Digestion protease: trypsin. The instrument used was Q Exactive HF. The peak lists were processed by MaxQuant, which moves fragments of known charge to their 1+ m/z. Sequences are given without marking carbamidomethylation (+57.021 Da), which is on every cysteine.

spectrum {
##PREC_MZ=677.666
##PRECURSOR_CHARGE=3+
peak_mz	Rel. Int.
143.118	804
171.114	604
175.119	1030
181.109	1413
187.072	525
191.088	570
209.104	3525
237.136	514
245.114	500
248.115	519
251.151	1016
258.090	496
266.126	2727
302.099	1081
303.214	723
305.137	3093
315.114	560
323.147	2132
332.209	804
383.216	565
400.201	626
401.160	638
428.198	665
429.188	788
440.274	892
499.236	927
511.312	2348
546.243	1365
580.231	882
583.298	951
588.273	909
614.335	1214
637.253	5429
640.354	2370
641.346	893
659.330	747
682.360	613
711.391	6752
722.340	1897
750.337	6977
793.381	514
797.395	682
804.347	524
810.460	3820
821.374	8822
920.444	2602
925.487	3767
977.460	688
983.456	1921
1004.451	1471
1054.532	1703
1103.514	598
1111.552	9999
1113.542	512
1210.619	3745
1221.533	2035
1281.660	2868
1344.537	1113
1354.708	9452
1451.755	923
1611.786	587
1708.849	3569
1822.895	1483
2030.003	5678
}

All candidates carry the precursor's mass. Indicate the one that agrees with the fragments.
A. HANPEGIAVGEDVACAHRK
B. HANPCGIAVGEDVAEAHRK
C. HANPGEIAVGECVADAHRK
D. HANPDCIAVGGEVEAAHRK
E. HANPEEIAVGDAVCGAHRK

B fits best. Matched b and y ions per candidate: 8 for A, 24 for B, 8 for C, 11 for D and 8 for E.

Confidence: 99%
Marked peaks: {"303.214": "y2", "440.274": "y3", "511.312": "y4", "640.354": "y5", "711.391": "y6", "810.460": "y7", "925.487": "y8", "1054.532": "y9", "1111.552": "y10", "1210.619": "y11", "1281.660": "y12", "1451.755": "y14", "1611.786": "y15", "1708.849": "y16", "1822.895": "y17", "209.104": "b2", "323.147": "b3", "580.231": "b5", "637.253": "b6", "750.337": "b7", "821.374": "b8", "920.444": "b9", "977.460": "b10", "1221.533": "b12", "797.395": "y15-H2O 2+", "305.137": "b3-H2O", "804.347": "b8-NH3", "181.109": "a2", "722.340": "a7", "793.381": "a8", "143.118": "int(GI-CO)", "171.114": "int(GI)", "187.072": "int(GE)", "258.090": "int(PC)", "302.099": "int(GED)", "315.114": "int(PCG)", "428.198": "int(PCGI)", "499.236": "int(PCGIA)"}